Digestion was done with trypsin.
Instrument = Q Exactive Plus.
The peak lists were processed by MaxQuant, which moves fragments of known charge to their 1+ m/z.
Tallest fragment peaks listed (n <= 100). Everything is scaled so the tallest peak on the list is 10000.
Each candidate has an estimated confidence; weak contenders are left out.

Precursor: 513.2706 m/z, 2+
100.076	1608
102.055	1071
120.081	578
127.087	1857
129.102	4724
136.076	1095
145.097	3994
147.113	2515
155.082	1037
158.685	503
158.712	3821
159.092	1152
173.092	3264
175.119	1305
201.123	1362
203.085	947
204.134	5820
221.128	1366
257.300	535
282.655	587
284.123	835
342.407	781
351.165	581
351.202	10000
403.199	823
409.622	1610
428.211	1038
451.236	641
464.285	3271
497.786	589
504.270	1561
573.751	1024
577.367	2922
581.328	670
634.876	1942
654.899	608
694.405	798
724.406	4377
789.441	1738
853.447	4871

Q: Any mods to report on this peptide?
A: Reportable modification: yes; oxidation on M4.

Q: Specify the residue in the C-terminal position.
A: Lysine, K.

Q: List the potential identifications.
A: ATEM[Oxidation]LIFGK
Match probability: 0.99

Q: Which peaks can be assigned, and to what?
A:
y1 147.113
y2 204.134
y3 351.202
y4 464.285
y5 577.367
y6 724.406
y7 853.447
b2 173.092
y1-H2O 129.102
b2-H2O 155.082
b3-H2O 284.123
a2 145.097
precursor-H2O^2 504.270
imm E 102.055
imm F 120.081

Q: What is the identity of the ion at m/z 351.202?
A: At m/z 351.202 the ion is y3, which denotes the last 3 residues (FGK), charge 1+.

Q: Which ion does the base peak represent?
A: You are looking at y3 at m/z 351.202, which corresponds to the last 3 residues (FGK), charge 1+.